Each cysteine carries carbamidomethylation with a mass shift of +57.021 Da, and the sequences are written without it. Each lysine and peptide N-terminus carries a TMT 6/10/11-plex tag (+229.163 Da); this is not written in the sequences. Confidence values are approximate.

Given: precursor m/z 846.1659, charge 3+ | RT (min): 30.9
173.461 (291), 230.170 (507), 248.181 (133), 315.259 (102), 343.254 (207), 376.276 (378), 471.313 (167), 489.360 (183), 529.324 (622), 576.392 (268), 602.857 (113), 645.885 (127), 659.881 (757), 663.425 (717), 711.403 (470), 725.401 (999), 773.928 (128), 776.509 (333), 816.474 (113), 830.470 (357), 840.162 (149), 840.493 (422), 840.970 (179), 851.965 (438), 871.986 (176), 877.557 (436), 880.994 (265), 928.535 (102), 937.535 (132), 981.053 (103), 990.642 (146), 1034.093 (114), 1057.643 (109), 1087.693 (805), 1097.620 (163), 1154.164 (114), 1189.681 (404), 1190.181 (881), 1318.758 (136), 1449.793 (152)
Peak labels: y1 = 376.276, y2 = 489.360, y3 = 576.392, y4 = 663.425, y5 = 776.509, y6 = 877.557, y7 = 990.642, y8 = 1087.693, y16^2+ = 1097.620, b1 = 343.254, b2 = 471.313, b6 = 1057.643, b6^2+ = 529.324, b7^2+ = 602.857, b8 = 1318.758, b8^2+ = 659.881, b9 = 1449.793, b9^2+ = 725.401, b10^2+ = 773.928, b11^2+ = 830.470, b12^2+ = 880.994, b13^2+ = 937.535, b14^2+ = 981.053, b12-H2O^2+ = 871.986, b13-H2O^2+ = 928.535, a1 = 315.259, parent-H2O^3+ = 840.162, parent-NH3^3+ = 840.493, cleaved tag = 230.170
Assignment: LQGGKDFNMPLTISSLK
Probability correct: 99%
Modifications: only the fixed ones
Monoisotopic mass: 2535.4703 Da
Mass error: +2.2 ppm
Intensity explained: 74%
Protein: PDZ and LIM domain protein 5 (PDLIM5, Q96HC4)
Taxon: Homo sapiens
Residues the ladder does not order: G3-D6

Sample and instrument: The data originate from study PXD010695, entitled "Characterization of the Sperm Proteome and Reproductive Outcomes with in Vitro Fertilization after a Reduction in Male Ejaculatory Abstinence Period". The sample was prepared from Homo sapiens. Experimental condition: material: sperm from semen; clinical group: normal. Protein cleavage by trypsin. MS/MS on Orbitrap Fusion, fragmentation by HCD.